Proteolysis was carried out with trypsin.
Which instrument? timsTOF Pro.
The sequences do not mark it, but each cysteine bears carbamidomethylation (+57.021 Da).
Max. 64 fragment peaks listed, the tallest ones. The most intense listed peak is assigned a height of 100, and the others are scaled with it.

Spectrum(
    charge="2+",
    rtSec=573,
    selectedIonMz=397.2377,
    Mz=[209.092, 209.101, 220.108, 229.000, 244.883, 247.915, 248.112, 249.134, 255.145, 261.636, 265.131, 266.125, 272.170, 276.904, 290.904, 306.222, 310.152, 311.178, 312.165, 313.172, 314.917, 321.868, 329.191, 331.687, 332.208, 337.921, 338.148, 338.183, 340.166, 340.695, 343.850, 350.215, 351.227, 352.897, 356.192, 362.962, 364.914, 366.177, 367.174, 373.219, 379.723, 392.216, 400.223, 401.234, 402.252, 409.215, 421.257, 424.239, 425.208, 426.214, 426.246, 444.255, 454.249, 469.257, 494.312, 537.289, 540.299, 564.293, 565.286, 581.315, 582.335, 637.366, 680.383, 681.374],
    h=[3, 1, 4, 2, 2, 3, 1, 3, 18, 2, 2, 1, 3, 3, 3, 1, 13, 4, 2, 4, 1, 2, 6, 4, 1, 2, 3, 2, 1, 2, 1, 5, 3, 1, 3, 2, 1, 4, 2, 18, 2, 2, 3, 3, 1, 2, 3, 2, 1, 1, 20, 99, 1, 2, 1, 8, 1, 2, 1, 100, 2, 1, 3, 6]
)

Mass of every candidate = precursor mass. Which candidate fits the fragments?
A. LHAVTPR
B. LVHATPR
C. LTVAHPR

Final answer: B, LVHATPR.

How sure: 99%
What each peak is:
- 209.101: int HA
- 255.145: y2-NH3
- 272.170: y2
- 310.152: int HAT
- 331.687: y6-H2O 2+
- 332.208: b3-H2O
- 340.695: y6 2+
- 350.215: b3
- 356.192: y3-NH3
- 373.219: y3
- 421.257: b4
- 426.246: y4-H2O
- 444.255: y4
- 564.293: y5-NH3
- 581.315: y5
- 680.383: y6